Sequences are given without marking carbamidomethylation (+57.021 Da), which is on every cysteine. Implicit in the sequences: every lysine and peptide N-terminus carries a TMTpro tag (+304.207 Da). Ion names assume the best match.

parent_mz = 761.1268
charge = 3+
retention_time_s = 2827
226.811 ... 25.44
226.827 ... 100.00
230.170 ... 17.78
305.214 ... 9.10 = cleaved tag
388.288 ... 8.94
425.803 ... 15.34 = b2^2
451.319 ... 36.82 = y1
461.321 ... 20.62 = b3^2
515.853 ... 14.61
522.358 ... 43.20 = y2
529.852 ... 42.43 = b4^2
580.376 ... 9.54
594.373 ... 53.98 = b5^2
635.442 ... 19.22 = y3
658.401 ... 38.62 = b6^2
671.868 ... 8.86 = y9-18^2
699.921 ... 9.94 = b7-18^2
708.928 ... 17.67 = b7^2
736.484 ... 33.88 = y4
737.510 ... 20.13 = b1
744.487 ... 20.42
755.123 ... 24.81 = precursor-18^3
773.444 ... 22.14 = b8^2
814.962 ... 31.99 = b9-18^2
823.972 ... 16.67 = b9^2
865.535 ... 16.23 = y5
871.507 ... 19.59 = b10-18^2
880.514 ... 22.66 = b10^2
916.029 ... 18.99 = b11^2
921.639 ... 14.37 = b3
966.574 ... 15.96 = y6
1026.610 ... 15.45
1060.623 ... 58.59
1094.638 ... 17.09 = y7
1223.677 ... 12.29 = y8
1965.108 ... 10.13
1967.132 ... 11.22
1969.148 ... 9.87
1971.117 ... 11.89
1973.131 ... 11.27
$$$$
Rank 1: KLAHEQTETLAK
Match confidence: 0.99
Alternative assignments: none found
Precursor mass error: -1.6 ppm | Matched intensity: 65% | Bonds covered: 11 of 11 | Protein: Putative amidase (Bd2708, Q6MJR1) | Protein's organism: Bdellovibrio bacteriovorus | Residues the ladder does not order: none

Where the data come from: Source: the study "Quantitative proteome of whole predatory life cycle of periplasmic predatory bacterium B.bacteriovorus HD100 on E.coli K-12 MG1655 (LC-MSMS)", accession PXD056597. Organism of origin: Bdellovibrio bacteriovorus HD100. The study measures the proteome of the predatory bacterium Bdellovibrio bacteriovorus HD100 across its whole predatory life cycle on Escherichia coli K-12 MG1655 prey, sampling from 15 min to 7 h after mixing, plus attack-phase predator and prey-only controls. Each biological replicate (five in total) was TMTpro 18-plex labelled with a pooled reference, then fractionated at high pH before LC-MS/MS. The sample: strain: HD100 and K-12 MG1655; material: cell pellet; genotype: wild type; medium: Ca/HEPES buffer. enzyme=trypsin. Instrument used: Orbitrap Fusion Lumos.